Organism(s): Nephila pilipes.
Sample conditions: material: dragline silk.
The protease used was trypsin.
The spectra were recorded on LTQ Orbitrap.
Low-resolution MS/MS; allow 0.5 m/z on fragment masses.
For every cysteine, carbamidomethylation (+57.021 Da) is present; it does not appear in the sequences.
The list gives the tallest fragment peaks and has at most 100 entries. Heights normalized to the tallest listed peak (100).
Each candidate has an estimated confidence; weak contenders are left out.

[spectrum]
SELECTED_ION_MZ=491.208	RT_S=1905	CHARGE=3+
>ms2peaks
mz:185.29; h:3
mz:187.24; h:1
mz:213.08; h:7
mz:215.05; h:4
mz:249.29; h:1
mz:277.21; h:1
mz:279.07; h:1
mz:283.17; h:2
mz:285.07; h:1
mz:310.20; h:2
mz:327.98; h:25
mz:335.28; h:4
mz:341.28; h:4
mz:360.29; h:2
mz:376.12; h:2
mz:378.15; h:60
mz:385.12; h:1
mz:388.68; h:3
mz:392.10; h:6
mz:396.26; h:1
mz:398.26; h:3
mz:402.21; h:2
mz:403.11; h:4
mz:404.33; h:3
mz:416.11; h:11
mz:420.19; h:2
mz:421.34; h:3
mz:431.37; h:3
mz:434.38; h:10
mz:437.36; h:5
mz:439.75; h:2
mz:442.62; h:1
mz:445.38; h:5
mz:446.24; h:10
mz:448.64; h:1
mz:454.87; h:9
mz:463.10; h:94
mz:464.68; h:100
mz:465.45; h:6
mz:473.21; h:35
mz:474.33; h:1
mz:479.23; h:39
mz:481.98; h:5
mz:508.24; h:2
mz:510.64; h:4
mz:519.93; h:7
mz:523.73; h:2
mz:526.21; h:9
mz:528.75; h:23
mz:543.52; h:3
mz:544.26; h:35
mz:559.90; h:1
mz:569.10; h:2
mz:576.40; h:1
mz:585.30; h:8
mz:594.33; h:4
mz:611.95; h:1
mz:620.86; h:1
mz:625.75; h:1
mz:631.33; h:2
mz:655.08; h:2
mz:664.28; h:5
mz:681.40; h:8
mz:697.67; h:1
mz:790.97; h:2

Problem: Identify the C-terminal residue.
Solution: Arginine, symbol R.

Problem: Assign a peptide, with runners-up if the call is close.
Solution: GSSALQSCSCVCR [secure]

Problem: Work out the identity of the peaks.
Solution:
ion	m/z
y2	335.28
y3	434.38
y4	594.33
y5	681.40
y6++	421.34
y7++	464.68
y8++	528.75
y9++	585.30
b6	544.26
b9++	439.75
b5-H2O	398.26
b5 or y3-H2O	416.11

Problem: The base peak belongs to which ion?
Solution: m/z 464.68 corresponds to y7++, i.e. the last 7 residues (SCSCVCR), charge 2+.